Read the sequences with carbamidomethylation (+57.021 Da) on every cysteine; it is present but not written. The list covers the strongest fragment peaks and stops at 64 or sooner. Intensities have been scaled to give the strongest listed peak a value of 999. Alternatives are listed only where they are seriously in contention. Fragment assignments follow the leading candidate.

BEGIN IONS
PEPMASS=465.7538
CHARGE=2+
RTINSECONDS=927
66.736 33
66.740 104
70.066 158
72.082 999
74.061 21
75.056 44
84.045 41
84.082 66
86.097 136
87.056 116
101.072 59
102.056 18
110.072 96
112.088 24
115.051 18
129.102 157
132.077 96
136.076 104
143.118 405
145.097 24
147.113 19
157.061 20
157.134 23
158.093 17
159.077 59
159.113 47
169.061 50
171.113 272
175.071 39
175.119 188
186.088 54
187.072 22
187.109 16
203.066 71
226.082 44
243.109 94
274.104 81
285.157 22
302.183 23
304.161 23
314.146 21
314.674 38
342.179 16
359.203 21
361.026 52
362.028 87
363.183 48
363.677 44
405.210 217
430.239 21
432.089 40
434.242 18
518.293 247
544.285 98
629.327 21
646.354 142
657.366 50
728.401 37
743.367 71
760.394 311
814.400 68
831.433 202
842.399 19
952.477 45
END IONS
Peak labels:
- y(1), 175.119
- y(2), 304.161
- y(3), 405.210
- y(4), 518.293
- y(5), 646.354
- y(6), 760.394
- y(7), 831.433
- b(2), 171.113
- b(3), 285.157
- y(1)-NH3, 158.093
- y(5)-NH3, 629.327
- y(5)-H2O 2+, 314.674
- y(6)-NH3, 743.367
- y(7)-NH3, 814.400
- a(2), 143.118
- internal AN, 186.088
- internal NQ, 243.109
- internal ANQ, 314.146
- imm. V, 72.082
- imm. T, 74.061
- imm. E-H2O, 84.045
- imm. L/I, 86.097
- imm. N, 87.056
- imm. Q, 101.072
- imm. E, 102.056
- imm. R-NH3, 112.088
Peptide call: VANQLTER
Assignment confidence: confident
Other possibilities: none in contention
Modified residues: none | Calculated monoisotopic mass: 929.4930 Da | Precursor mass error: +0.0 ppm | Matched intensity: 66% | Bonds covered: 7 of 7 | Protein: Transcriptional regulator, AraC family with amidase-like domain (Pden_1687, A1B2P0)

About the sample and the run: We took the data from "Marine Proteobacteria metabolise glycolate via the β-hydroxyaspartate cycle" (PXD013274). Sampled organism(s): Paracoccus denitrificans PD1222. Sample details: strain: PD1222; material: cells; time: mid-exponential phase; extract: SDS lysate, tryptic peptides (SP3). The proteins underwent trypsin digestion. The spectra were recorded on Q Exactive.